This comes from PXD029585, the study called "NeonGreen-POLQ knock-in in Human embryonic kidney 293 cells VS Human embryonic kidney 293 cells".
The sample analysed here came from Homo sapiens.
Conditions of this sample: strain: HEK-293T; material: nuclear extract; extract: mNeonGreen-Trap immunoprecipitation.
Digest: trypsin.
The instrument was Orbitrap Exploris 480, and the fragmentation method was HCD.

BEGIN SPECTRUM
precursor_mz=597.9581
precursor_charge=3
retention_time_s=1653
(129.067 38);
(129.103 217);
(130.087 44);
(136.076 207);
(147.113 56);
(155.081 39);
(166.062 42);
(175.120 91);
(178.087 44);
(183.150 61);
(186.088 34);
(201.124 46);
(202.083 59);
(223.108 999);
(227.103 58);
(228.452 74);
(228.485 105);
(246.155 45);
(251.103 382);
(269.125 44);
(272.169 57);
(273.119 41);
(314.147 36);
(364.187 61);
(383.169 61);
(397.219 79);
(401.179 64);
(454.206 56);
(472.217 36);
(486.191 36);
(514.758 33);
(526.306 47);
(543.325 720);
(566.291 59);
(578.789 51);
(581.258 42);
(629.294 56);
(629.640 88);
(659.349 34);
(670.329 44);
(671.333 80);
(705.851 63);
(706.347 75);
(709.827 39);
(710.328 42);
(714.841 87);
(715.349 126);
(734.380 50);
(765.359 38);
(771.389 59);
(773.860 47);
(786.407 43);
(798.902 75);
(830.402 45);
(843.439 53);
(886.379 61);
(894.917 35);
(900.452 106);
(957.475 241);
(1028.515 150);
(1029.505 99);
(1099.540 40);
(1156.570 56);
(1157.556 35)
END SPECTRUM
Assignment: SYLSGGAGAAGGGGADPGNKK - near certain, 99%
Modified residues: none | Molecular formula: C74H118N24O28 | Error: -1.3 ppm | Cleavages seen: 12 of 20 | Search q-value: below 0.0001 | Measured neutral mass: 1790.852 Da
Assigned peaks: 147.113: y1 +K, 543.325: y5, 272.169: y5^2, 786.407: y8 +GAD, 843.439: y9 +G, 900.452: y10 +G, 957.475: y11 +G, 1028.515: y12 +A, 514.758: y12^2, 1099.540: y13 +A, 1156.570: y14 +G, 578.789: y14^2, 671.333: y17^2 +GGA, 714.841: y18^2 +S, 771.389: y19^2 +L, 251.103: b2 +SY, 364.187: b3 +L, 129.103: y1-18, 130.087: y1-17, 526.306: y5-17, 705.851: y18-18^2, 223.108: a2, 129.067: internal GA, 155.081: internal PG, 186.088: internal GGA, 201.124: internal LS, 202.083: internal SGG, 269.125: internal PGN, 273.119: internal SGGA, 397.219: internal PGNK, 136.076: Y immonium, 706.347: y18-18^2+i, 715.349: y18^2+i